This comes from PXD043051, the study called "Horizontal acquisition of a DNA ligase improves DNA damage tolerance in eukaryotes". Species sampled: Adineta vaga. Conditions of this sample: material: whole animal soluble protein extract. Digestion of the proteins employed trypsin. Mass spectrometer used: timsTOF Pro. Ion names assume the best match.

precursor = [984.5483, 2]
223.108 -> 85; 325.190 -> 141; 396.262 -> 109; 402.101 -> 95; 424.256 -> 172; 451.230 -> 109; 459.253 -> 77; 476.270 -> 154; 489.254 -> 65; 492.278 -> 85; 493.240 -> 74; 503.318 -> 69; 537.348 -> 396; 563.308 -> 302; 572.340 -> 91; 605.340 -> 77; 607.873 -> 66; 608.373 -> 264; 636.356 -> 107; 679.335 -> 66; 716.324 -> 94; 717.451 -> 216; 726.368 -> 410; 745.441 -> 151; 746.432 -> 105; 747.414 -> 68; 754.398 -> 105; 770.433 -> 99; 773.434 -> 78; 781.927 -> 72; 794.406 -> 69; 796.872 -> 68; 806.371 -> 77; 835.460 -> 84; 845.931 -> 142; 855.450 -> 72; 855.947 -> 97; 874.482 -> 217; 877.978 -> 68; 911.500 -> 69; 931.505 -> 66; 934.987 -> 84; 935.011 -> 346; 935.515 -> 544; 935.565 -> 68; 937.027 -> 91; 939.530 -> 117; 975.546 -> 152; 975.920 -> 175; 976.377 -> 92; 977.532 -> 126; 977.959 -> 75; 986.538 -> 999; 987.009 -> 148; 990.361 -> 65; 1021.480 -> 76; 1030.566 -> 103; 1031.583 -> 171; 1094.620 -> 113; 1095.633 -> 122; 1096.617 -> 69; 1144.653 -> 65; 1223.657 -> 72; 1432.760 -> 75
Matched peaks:
mz,ion
476.270,y4
563.308,y5
726.368,y6
1094.620,y10
1223.657,y11
935.011,y17^2
325.190,b3
424.256,b4
537.348,b5
608.373,b6
745.441,b7
874.482,b8
931.505,b9
1030.566,b10
572.340,b11^2
911.500,b17^2
459.253,y4-NH3
877.978,y16-NH3^2
781.927,b15-NH3^2
845.931,b16-H2O^2
396.262,a4
975.546,precursor-H2O^2
451.230,int. LAHE
935.515,y17^2 isotope
Assignment: VPQVLAHEGVLVYSSELK (99%)
Formula: C90H146N22O27 | Calculated mass: 1967.0728 Da | Precursor mass error: +4.7 ppm | Matched intensity: 48% | Cleavages seen: 14 of 17 | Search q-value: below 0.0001 | Neutral mass: 1967.082 Da